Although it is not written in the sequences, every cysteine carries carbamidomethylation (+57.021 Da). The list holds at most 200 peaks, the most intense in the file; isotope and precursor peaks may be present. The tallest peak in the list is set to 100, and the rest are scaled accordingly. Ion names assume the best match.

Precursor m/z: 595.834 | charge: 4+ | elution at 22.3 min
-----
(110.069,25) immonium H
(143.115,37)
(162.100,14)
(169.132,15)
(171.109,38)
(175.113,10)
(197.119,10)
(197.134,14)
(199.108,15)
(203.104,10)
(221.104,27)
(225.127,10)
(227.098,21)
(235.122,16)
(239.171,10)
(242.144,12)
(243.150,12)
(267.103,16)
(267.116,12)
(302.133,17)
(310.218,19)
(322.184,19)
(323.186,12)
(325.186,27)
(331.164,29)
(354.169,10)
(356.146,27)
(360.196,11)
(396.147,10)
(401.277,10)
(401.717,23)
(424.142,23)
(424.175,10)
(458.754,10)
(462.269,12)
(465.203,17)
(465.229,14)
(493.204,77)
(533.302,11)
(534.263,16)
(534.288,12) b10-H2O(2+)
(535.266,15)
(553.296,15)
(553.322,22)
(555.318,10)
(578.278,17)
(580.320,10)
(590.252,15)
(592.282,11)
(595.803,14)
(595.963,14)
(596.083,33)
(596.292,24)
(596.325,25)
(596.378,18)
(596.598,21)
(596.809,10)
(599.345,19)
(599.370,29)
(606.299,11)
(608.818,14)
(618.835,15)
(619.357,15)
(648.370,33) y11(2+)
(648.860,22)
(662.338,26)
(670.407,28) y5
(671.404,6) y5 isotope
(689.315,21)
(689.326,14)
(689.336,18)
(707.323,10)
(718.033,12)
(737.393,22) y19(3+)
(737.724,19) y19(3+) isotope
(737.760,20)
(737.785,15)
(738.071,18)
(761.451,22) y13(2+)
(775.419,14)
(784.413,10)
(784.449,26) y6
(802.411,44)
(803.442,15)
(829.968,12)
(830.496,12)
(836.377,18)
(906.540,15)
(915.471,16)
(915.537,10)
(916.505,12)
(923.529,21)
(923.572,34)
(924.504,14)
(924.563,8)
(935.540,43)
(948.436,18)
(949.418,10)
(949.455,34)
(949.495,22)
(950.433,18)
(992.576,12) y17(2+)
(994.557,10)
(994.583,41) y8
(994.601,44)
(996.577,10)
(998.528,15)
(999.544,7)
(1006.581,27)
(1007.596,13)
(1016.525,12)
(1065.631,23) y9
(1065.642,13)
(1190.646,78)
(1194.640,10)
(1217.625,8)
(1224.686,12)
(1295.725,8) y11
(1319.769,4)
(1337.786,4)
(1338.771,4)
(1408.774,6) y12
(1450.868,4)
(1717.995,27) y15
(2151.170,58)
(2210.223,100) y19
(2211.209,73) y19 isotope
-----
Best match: VAPEEHPVLLTEAPLNPKRNR
Reliability: 0.90
Elemental formula: C105H174N32O31 | Calculated mass: 2379.3023 Da | Explained intensity: 20% | Bond coverage: 10 of 20 | Protein's organism: Mus musculus | Order not fixed by the main ion series: V1-A2, P3-E4, E5-H6, P7-V8, T11-E12, P14-L15, P17-R21

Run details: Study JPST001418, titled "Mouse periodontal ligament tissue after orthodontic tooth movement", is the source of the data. Organism(s): Mus musculus. The sample: strain: C57BL/6J; material: periodontal ligament, mesial side (compression); treatment: orthodontic tooth movement (Ni-Ti coil spring, 25 gf); time: 14 days. Protease used: trypsin. Instrument for these spectra: TripleTOF 5600.